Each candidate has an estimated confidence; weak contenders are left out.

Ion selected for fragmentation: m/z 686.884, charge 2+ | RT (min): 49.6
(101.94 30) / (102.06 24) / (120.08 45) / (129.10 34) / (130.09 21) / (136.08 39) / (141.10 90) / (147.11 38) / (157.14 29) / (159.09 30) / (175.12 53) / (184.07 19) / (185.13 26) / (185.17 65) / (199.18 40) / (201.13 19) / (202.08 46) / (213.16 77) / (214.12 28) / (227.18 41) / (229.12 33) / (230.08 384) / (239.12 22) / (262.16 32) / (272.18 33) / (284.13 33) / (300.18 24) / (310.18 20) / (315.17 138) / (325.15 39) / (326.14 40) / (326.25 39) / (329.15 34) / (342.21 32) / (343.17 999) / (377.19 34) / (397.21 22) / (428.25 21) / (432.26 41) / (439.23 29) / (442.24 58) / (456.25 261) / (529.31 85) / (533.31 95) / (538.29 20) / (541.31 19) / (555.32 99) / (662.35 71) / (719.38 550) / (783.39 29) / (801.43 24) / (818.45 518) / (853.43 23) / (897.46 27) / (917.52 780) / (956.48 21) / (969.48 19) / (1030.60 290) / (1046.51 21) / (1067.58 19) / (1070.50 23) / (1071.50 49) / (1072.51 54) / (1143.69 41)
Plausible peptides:
* NDLIVVGETGLSR, 99%
PTMs: none
Formula: C58H101N17O21
Intensity explained: 81%
Cleavages seen: 10 of 12
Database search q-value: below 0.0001
Stretches of unproven order: N1-D2, G10-L11
Matched peaks:
(101.94 30) ? / (102.06 24) immonium E / (120.08 45) ? / (129.10 34) ? / (130.09 21) ? / (136.08 39) ? / (141.10 90) ? / (147.11 38) ? / (157.14 29) ? / (159.09 30) ? / (175.12 53) y1 / (184.07 19) ? / (185.13 26) ? / (185.17 65) IV-CO internal / (199.18 40) LI-CO internal / (201.13 19) LS internal / (202.08 46) a2 / (213.16 77) IV internal / (214.12 28) ? / (227.18 41) LI internal / (229.12 33) DL internal / (230.08 384) b2 / (239.12 22) ? / (262.16 32) y2 / (272.18 33) ? / (284.13 33) ? / (300.18 24) ? / (310.18 20) ? / (315.17 138) a3 / (325.15 39) b3-H2O / (326.14 40) b3-NH3 / (326.25 39) LIV internal / (329.15 34) ? / (342.21 32) DLI internal / (343.17 999) b3 / (377.19 34) ? / (397.21 22) ? / (428.25 21) a4 / (432.26 41) y4 / (439.23 29) b4-NH3 / (442.24 58) ? / (456.25 261) b4 / (529.31 85) ? / (533.31 95) y5 / (538.29 20) b5-NH3 / (541.31 19) ? / (555.32 99) b5 / (662.35 71) y6 / (719.38 550) y7 / (783.39 29) ? / (801.43 24) ? / (818.45 518) y8 / (853.43 23) ? / (897.46 27) ? / (917.52 780) y9 / (956.48 21) ? / (969.48 19) ? / (1030.60 290) y10 / (1046.51 21) ? / (1067.58 19) ? / (1070.50 23) ? / (1071.50 49) ? / (1072.51 54) ? / (1143.69 41) y11

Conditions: Conditions of this sample: material: bacterial cells; medium: meat simulation medium; time: exponential growth phase. The digestion used trypsin. Peptides were fragmented with HCD and the spectra were recorded on Q Exactive HF-X.